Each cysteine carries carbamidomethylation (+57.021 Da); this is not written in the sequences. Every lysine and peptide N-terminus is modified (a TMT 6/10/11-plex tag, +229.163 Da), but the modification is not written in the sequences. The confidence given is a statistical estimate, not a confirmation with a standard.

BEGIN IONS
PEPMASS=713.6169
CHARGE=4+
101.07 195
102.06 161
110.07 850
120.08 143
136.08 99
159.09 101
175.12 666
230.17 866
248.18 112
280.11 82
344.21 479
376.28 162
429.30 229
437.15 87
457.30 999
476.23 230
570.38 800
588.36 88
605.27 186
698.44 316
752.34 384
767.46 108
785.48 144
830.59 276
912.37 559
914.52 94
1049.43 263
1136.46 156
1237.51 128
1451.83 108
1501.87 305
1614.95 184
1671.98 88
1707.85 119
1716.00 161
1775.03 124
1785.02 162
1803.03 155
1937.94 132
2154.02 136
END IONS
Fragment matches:
m/z 457.30: b2
m/z 230.17: cleaved tag
m/z 110.07: immonium H
m/z 570.38: b3
m/z 175.12: y1
m/z 912.37: y6
m/z 344.21: b1
m/z 752.34: y5
m/z 698.44: b4
m/z 1501.87: b9
m/z 1049.43: y7
m/z 476.23: y3
m/z 429.30: a2
m/z 101.07: immonium Q
m/z 605.27: y4
m/z 1614.95: b10
m/z 1785.02: b12-H2O
m/z 102.06: immonium E
m/z 1716.00: b11
m/z 1136.46: y8
m/z 1803.03: b12
m/z 785.48: b5
m/z 120.08: immonium F
m/z 2154.02: y15
m/z 1937.94: y13
m/z 1237.51: y9
m/z 1775.03: a12
m/z 1707.85: y11
m/z 767.46: b5-H2O
m/z 159.09: immonium W
m/z 914.52: b6
m/z 588.36: int(TEK)
m/z 437.15: int(CFE)
Best hit: NILQSETEKLTSHCFEWDR
Est. probability: 0.99
Elemental formula: C119[13C]8H197N31[15N]2O39S
Calculated monoisotopic mass: 2850.4376 Da
Error: +0.3 ppm
Share of listed intensity explained: 91%
Cleavages seen: 16 of 18
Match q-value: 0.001
From protein: Disks large-associated protein 5 (DLGAP5, Q15398)
Position in protein: 435-453
Taxon: Homo sapiens
Order not fixed by the main ion series: T7-E8, W17-D18

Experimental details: The sample under study is from Homo sapiens. Peptides were produced with trypsin as the protease. The experiment used Q Exactive HF-X as its mass spectrometer. These are deconvoluted peaks, so an ion of higher charge, the precursor included, can appear at its 1+ m/z.